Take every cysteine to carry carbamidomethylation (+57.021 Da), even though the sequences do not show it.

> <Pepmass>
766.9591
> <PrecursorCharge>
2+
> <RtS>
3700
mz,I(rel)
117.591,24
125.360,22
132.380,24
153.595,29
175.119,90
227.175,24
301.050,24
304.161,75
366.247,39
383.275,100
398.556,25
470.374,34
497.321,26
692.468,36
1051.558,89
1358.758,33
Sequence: IIRVPLPPLTEER
Estimated confidence: high, 90%
Bond coverage: 4 of 12 | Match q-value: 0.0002 | From protein: Ribosome-recycling factor (frr, A0A0K2GB51) | Location: 99-111 | Species: Nitrospira moscoviensis
Ions assigned: {"y1": 175.12, "b2": 227.18, "y2": 304.16, "b3-NH3": 366.25, "b3": 383.28}

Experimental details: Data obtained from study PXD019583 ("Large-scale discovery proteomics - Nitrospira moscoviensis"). The sample was obtained from Nitrospira moscoviensis. Sample details: run type: fraction series; strain: M-1; genome: NZ_CP011801.1; material: cells; medium: NOB mineral salts medium with nitrite; setting: membrane bioreactor, steady state; extract: soluble protein fraction, high pH reversed-phase fractionated; fraction: high pH fraction 7. The digest was prepared with trypsin. What were the spectra measured on? Q Exactive.